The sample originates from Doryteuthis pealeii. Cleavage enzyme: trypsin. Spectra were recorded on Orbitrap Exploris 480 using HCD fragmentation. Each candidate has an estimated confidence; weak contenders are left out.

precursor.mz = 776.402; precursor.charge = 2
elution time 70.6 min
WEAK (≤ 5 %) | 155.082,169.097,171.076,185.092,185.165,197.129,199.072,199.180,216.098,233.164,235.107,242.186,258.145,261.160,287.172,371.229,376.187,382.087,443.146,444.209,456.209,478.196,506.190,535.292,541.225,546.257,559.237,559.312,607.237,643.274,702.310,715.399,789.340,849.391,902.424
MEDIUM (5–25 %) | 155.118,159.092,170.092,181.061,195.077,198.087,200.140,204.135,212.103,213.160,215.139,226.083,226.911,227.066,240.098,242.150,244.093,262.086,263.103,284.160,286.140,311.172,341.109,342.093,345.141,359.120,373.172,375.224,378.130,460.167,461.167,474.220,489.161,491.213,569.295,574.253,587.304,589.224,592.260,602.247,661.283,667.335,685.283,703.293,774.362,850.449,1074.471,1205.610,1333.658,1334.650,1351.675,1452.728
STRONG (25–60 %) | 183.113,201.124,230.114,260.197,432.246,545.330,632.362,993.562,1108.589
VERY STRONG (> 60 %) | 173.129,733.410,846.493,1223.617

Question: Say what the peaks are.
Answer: y2 at 260.197 | y3 at 375.224 | y4 at 432.246 | y5 at 545.330 | y6 at 632.362 | y7 at 733.410 | y8 at 846.493 | y9 at 993.562 | y10 at 1108.589 | y11 at 1223.617 | y12 at 1351.675 | y13 at 1452.728 | b2 at 201.124 | b4 at 444.209 | b5 at 559.237 | y2-H2O at 242.186 | y7-H2O at 715.399 | y11-H2O at 1205.610 | y12-H2O at 1333.658 | y12-NH3 at 1334.650 | y12-H2O++ at 667.335 | b2-H2O at 183.113 | b3-H2O at 311.172 | b5-H2O at 541.225 | b8-H2O at 902.424 | a2 at 173.129 | int LT-H2O at 197.129 | int TQ-H2O at 212.103 | int LT at 215.139 | int QD-CO at 216.098 | int TQ at 230.114 | int FL-CO at 233.164 | int DF-CO at 235.107 | int QD at 244.093 | int SLG at 258.145 | int FL at 261.160 | int DF at 263.103 | int LGD at 286.140 | int TQD at 345.141 | int QDD at 359.120 | int SLGD at 373.172 | int DFL at 376.187 | int DDF at 378.130 | int TQDD at 460.167 | int DDFL at 491.213 | int QDDF at 506.190

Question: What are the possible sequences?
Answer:
  VTQDDFLTSLGDIK, 99%

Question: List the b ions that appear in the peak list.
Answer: b2, b4 and b5.

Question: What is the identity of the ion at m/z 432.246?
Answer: Ion: y4. m/z: 432.246. Corresponds to the last 4 residues (GDIK), charge 1+.

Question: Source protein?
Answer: Vesicle-fusing ATPase (nsf, O46136), residues 332 to 345.